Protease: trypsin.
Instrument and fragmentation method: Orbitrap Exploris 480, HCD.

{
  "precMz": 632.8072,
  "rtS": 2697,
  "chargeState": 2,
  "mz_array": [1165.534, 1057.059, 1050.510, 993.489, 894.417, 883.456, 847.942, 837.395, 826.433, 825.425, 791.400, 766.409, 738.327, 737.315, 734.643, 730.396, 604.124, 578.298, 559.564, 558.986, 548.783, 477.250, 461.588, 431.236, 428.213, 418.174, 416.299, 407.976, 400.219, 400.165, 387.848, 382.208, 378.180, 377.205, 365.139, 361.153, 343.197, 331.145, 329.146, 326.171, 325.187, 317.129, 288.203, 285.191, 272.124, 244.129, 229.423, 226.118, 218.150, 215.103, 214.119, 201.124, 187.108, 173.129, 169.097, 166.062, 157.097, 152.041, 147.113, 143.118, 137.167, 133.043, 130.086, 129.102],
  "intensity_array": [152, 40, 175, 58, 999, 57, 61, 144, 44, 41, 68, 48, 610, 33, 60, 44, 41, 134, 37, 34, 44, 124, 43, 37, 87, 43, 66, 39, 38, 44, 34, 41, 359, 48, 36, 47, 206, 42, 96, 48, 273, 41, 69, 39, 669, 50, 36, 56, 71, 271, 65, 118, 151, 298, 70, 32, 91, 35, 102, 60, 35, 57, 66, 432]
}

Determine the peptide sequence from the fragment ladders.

The precursor ion (m/z 632.8072, charge 2+) has a neutral mass of 1263.600 Da.

Start at 19.018 (water plus a proton) and follow the y series from the C-terminus:
y1 147.113: +128.095 = K
y2 218.150: +71.037 = A
y3 378.180: +160.030 = C(+57.02)
y4 477.250: +99.070 = V
y5 578.298: +101.048 = T
y6 738.327: +160.029 = C(+57.02)
y7 837.395: +99.068 = V
y8 894.417: +57.022 = G
y9 993.489: +99.072 = V
y10 1050.510: +57.021 = G
y11 1165.534: +115.024 = D
From the last y ion to the intact peptide (MH+): 99.07 = V

b ladder from the N-terminus, baseline proton = 1.007:
b2 215.103: +214.096 = a gap, perhaps D + V
b3 272.124: +57.021 = G
b ion 428.213: +156.089 = a gap, perhaps R, or G + V

Result: VDGVGVC(cam)TVC(cam)AK, 1263.595 Da (calculated).

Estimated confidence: 0.99
Explained peaks: 894.417 y8, 272.124 b3, 738.327 y6, 129.102 y1-H2O, 378.180 y3, 215.103 b2, 1050.510 y10, 1165.534 y11, 187.108 a2, 837.395 y7, 578.298 y5, 477.250 y4, 201.124 y2-NH3, 147.113 y1, 329.146 int DGVG, 157.097 int GV, 428.213 b5, 218.150 y2, 130.086 y1-NH3, 214.119 int GVG, 993.489 y9, 133.043 Imm-C(cam), 244.129 a3, 361.153 y3-NH3, 418.174 int GVC(cam)T, 331.145 int VC(cam)A, 317.129 int GVC(cam), 400.219 a5